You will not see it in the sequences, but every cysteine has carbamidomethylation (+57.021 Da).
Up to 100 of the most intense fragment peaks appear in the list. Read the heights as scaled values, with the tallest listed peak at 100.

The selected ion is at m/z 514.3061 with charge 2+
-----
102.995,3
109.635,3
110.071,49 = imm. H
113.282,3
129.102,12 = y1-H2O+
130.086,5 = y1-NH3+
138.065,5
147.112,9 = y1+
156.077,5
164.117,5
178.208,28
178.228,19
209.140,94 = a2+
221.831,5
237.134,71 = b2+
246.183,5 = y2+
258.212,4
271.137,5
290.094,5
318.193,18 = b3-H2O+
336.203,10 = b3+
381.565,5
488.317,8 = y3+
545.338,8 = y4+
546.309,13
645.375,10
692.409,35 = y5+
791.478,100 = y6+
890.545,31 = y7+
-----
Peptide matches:
* HVVFGK[+114.0429]VK | 0.99
Modifications: a diglycine remnant of ubiquitin on K6
Theoretical neutral mass: 1026.5974 Da
Explained intensity: 80%
Bond coverage: 7 of 7
Organism: Homo sapiens
Observed mass: 1026.598 Da

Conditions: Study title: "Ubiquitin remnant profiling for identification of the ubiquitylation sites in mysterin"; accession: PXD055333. Species sampled: Homo sapiens. Conditions of this sample: strain: HEK293T; material: cells; genotype: mysterin wild type overexpression; extract: K-ε-GG ubiquitin remnant peptide enrichment. Protein digestion was performed with trypsin. Peptides were fragmented with HCD and the spectra were recorded on Orbitrap Fusion Lumos.